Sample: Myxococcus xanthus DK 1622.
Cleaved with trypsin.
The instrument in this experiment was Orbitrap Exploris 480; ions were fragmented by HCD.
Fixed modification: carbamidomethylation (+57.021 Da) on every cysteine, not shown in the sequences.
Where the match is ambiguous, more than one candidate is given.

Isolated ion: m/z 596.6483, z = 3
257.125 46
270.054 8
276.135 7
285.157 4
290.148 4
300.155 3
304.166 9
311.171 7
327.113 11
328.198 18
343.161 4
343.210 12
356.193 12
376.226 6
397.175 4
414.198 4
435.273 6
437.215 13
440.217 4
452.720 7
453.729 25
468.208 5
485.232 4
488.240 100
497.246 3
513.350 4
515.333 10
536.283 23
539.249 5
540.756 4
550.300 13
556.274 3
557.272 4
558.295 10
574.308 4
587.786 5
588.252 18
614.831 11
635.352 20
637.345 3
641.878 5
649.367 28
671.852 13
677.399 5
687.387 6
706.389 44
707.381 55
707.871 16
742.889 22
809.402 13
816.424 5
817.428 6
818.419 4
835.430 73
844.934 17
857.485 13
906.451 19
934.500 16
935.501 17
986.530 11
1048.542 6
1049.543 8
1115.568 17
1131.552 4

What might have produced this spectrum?
  VGFAANIEEGLESKPAR [99%]

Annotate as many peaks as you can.
mz,ion
257.13,int AAN
742.89,y14^2
844.93,y16^2
1115.57,y10
671.85,y12^2
857.49,y8
343.21,y3
986.53,y9
614.83,y11^2
558.30,y10^2
304.17,b3
276.14,int GFA
687.39,y6
816.42,y15^2
290.15,int FAA
300.16,int EGL

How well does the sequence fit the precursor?
The theoretical value, m/z 596.6477, yields a relative error of +1.0 ppm.